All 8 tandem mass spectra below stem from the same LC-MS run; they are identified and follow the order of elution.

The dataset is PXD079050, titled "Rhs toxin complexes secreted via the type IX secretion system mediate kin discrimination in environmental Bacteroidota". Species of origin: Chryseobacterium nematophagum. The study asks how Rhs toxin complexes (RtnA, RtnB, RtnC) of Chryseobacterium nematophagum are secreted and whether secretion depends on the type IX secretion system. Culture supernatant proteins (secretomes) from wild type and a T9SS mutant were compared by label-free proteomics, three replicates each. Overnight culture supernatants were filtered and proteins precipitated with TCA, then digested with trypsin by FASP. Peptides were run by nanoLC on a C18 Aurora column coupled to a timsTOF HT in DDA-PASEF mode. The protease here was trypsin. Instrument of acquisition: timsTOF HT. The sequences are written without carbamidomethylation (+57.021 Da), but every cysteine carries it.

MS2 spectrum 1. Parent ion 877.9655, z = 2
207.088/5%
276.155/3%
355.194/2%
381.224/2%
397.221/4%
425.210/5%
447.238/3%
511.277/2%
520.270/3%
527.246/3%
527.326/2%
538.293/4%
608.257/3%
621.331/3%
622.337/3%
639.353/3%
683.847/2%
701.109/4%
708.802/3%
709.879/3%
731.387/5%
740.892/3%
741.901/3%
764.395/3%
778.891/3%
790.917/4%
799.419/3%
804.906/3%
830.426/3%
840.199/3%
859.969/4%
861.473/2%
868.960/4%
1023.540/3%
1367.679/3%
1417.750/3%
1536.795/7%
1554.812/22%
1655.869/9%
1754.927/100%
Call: VTHSLTAQGKDDLIEK
Match confidence: 99%
Bond coverage: 10 of 15 | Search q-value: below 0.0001
Fragment assignments: 276.16 is y2; 1417.75 is y13; 1554.81 is y14; 1655.87 is y15; 425.21 is b4; 538.29 is b5; 639.35 is b6; 1023.54 is b10; 683.85 is b13++; 804.91 is b15++; 1536.80 is y14-H2O; 621.33 is b6-H2O; 731.39 is b14-H2O++; 868.96 is precursor-H2O++; 1754.93 is precursor

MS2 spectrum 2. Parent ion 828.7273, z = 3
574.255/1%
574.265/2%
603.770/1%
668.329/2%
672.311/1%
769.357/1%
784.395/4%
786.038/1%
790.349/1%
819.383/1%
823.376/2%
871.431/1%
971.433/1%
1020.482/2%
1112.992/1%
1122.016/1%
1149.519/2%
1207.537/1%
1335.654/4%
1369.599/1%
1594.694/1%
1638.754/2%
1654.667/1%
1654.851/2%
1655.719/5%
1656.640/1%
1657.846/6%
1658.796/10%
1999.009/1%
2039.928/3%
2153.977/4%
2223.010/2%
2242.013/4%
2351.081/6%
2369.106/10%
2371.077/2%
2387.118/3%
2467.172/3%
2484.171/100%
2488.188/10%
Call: SSDRQPISYDGYVDKNDVNSKP
Match confidence: 90%
Bond coverage: 9 of 21 | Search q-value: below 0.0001
Fragment assignments: 1335.65 is y12; 668.33 is y12++; 574.26 is b5; 784.40 is b7; 871.43 is b8; 1149.52 is b10; 603.77 is b11++; 1369.60 is b12; 2039.93 is b18; 1020.48 is b18++; 2153.98 is b19; 2369.11 is b21; 2223.01 is b20-H2O; 2351.08 is b21-H2O; 2484.17 is precursor

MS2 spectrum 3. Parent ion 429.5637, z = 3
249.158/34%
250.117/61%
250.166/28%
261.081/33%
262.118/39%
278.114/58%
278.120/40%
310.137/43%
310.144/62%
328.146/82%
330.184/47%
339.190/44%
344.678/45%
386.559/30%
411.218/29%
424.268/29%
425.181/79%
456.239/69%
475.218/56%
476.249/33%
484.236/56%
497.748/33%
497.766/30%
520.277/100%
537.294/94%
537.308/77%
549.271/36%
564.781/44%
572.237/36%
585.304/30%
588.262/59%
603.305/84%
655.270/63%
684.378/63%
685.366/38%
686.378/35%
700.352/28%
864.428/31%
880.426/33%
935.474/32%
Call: FKPETFNYIK
Match confidence: 90%
Bond coverage: 3 of 9 | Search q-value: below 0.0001
Fragment assignments: 537.31 is y4; 684.38 is y5; 603.31 is b5; 864.43 is b7; 520.28 is y4-NH3; 497.75 is y8-NH3++; 585.30 is b5-H2O; 425.18 is int FNY; 475.22 is int PETF

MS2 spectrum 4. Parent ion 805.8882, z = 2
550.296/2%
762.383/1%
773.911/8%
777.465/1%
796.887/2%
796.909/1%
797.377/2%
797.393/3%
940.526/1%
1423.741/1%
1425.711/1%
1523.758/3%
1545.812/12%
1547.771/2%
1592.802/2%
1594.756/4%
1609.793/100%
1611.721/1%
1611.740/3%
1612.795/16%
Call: SPEDQNYKVFLDR
Match confidence: 90%
Bond coverage: 4 of 12 | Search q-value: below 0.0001
Fragment assignments: 550.30 is y4; 777.47 is y6; 940.53 is y7; 1523.76 is y12; 762.38 is y12++; 796.89 is precursor-H2O++; 797.38 is precursor-NH3++; 797.39 is precursor-H2O++ M+1

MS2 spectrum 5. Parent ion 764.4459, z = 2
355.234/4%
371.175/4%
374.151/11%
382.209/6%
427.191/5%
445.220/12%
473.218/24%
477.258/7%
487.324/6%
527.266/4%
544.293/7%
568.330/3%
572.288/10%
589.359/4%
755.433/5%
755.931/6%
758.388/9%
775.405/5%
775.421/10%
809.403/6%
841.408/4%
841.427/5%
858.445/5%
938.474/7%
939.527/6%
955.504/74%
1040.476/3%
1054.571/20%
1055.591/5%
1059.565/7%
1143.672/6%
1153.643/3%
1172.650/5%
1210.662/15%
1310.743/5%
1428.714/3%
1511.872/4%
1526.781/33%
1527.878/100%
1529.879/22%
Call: KNLLNENILTEVK
Match confidence: 90%
Bond coverage: 4 of 12 | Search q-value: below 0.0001
Fragment assignments: 589.36 is y5; 1059.57 is y9; 1172.65 is y10; 939.53 is b8; 1153.64 is b10; 809.40 is b7-NH3; 568.33 is b10-H2O++; 755.43 is precursor-H2O++; 755.93 is precursor-NH3++; 1527.88 is precursor

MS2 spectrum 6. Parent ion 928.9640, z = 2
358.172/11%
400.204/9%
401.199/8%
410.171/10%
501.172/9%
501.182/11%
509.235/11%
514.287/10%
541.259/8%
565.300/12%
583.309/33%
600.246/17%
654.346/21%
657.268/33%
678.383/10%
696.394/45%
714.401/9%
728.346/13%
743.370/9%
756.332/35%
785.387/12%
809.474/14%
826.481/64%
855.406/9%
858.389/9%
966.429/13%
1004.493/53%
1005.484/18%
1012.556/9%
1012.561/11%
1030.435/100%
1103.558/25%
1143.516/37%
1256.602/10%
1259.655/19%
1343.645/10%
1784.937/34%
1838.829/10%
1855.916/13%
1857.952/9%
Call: ATIDLSIIPM[+15.9949]TCGSSFK
Match confidence: 90%
Bond coverage: 5 of 16 | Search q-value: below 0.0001
Fragment assignments: 1030.44 is y9; 1143.52 is y10; 1256.60 is y11; 1343.65 is y12; 401.20 is b4; 514.29 is b5; 714.40 is b7; 966.43 is y9-CH4SO; 583.31 is b6-H2O; 696.39 is b7-H2O; 809.47 is b8-H2O

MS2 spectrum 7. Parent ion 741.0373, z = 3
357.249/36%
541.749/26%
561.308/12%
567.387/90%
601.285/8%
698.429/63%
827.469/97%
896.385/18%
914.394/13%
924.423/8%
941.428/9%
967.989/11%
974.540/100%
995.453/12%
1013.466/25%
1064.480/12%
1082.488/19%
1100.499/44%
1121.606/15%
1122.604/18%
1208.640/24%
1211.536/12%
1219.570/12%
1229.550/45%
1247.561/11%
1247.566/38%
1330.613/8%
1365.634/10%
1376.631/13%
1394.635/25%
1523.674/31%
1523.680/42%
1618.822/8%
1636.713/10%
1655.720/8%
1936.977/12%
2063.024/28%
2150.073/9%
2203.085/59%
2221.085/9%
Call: ASQTQSHSSVSFFEMPLPIK
Match confidence: 99%
Bond coverage: 12 of 19 | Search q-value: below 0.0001
Fragment assignments: 357.25 is y3; 567.39 is y5; 698.43 is y6; 827.47 is y7; 974.54 is y8; 1121.61 is y9; 561.31 is y9++; 1208.64 is y10; 1618.82 is y14; 967.99 is y17++; 2063.02 is y18; 2150.07 is y19; 914.39 is b9; 1013.47 is b10; 1100.50 is b11; 1247.57 is b12; 1394.64 is b13; 1523.67 is b14; 896.39 is b9-H2O; 995.45 is b10-H2O; 1082.49 is b11-H2O; 541.75 is b11-H2O++; 1229.55 is b12-H2O; 1376.63 is b13-H2O; 1636.71 is b15-H2O; 924.42 is b17-NH3++; 1219.57 is a12; 2221.09 is precursor; 1122.60 is y9 M+1

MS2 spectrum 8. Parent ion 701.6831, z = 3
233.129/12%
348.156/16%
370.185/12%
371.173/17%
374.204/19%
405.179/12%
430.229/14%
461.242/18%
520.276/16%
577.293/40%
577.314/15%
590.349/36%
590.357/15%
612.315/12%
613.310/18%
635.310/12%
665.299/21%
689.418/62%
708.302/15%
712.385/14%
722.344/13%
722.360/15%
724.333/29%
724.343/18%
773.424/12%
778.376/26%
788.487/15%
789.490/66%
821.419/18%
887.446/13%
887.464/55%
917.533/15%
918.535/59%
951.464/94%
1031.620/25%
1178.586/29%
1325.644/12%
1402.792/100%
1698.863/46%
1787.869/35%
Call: SMVSPYIFGGIGGLM[+15.9949]FDAPK
Match confidence: 90%
Bond coverage: 8 of 19 | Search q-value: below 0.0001
Fragment assignments: 430.23 is y4; 577.29 is y5; 724.33 is y6; 951.46 is y9; 1178.59 is y12; 1325.64 is y13; 1698.86 is y16; 405.18 is b4; 665.30 is b6; 778.38 is b7; 773.42 is y7-CH4SO; 887.46 is y9-CH4SO; 348.16 is int SPY; 374.20 is int PYI; 461.24 is int SPYI